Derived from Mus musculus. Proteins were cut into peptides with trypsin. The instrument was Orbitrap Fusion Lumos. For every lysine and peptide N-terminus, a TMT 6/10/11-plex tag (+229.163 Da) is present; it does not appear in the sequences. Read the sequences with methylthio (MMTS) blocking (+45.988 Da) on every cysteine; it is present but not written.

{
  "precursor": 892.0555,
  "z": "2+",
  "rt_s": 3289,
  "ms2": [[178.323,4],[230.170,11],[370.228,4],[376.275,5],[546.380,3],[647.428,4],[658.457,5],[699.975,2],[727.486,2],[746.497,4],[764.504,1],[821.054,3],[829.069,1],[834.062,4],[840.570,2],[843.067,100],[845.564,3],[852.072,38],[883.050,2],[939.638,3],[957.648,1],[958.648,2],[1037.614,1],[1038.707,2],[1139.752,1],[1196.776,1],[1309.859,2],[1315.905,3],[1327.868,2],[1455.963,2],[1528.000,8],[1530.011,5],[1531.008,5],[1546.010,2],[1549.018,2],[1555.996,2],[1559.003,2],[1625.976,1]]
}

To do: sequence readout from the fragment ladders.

Precursor m/z = 892.0555, charge = 2+, neutral mass = 1782.096 Da.

y ladder, read from the C-terminal end, beginning with water plus a proton (19.018):
y1 376.275: +357.257 = K(+229.16)
y3 546.380: +170.105 = a mass that would fit A + V, or G + L/I
y4 647.428: +101.048 = T
y5 746.497: +99.069 = V
y6 845.564: +99.067 = V
y7 958.648: +113.084 = L/I
y8 1315.905: +357.257 = K(+229.16)
Taking the last y ion from MH+ leaves 467.20 = a gap, not read here

That gives (467.20 Da)KLVVT(170.105 Da)K; these steps do not settle the rest. L stands for leucine or isoleucine, which have the same mass.

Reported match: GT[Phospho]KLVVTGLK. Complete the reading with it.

[TMT6plex]-GT[Phospho] weighs 467.198, for the gap of 467.20.
GL weighs 170.106, for the gap of 170.105.
Calculated mass 1782.099 Da; observed 1782.096 Da.

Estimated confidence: 0.99
Matched peaks:
mz,ion
230.17,intact tag
370.23,b2-H3PO4
376.28,y1
546.38,y3
647.43,y4
658.46,y8++
699.98,y9-H3PO4++
727.49,b3-H3PO4
746.50,y5
840.57,b4-H3PO4
843.07,p-H3PO4++
845.56,y6
883.05,p-H2O++
939.64,b5-H3PO4
958.65,y7
1037.61,b5
1038.71,b6-H3PO4
1139.75,b7-H3PO4
1196.78,b8-H3PO4
1309.86,b9-H3PO4
1315.91,y8